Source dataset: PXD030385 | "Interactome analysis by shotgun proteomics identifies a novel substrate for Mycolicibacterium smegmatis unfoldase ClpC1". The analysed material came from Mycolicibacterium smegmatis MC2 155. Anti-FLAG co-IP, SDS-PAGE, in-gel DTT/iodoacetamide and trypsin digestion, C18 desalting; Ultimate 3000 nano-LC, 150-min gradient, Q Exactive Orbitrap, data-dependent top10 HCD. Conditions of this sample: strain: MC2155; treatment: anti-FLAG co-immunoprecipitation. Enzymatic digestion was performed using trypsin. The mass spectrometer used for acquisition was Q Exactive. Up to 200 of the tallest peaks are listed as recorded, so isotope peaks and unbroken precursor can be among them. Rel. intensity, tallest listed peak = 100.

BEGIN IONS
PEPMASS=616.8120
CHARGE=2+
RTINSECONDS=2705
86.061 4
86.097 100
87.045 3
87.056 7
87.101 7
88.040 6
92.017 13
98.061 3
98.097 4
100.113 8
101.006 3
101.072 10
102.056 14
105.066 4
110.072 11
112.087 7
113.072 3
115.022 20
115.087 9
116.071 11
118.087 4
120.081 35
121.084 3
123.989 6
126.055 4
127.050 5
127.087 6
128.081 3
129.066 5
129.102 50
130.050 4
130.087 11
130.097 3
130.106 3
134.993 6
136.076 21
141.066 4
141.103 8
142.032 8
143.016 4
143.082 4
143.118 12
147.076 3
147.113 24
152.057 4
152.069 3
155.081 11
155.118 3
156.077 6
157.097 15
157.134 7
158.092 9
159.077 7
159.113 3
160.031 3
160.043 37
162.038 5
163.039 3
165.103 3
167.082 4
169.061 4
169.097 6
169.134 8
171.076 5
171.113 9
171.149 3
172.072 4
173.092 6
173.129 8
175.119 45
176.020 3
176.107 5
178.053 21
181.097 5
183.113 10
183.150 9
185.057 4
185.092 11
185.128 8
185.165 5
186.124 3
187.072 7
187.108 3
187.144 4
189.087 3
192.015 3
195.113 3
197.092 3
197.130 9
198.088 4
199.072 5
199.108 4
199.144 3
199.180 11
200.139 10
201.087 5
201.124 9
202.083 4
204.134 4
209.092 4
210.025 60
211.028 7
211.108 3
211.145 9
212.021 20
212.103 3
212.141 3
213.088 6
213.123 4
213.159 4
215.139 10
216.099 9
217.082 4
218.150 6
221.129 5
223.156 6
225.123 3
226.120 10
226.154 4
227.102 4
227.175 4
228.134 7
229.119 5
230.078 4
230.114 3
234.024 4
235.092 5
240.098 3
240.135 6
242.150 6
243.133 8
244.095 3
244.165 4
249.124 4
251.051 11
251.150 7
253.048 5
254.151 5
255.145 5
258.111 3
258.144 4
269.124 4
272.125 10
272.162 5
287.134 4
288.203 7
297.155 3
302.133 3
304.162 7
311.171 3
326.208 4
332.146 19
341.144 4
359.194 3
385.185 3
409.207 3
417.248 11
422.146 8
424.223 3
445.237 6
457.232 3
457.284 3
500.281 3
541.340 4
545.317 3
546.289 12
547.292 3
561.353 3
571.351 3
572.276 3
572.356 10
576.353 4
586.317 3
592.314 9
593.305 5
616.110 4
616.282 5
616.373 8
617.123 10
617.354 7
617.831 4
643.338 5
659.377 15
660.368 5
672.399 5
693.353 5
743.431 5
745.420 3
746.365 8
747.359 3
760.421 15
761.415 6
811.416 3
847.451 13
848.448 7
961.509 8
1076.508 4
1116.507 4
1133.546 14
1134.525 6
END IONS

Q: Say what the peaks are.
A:
86.097,L/I immonium
129.102,a(2)
175.119,y(1)
157.097,b(2)
659.377,y(5)
760.421,y(6)
102.056,E immonium
1133.546,y(10)
847.451,y(7)
546.289,y(4)
417.248,y(3)
272.125,b(3)
158.092,y(1)-NH3
87.056,N immonium
304.162,y(2)
87.101,L/I immonium iso1
112.087,R-NH3 immonium
848.448,y(7) iso1
88.040,D immonium
287.134,y(2)-NH3
547.292,y(4) iso1

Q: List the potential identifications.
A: VGDNSTLELER
Assignment confidence: 0.99
Runners-up: n/a

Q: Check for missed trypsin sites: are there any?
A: There are none.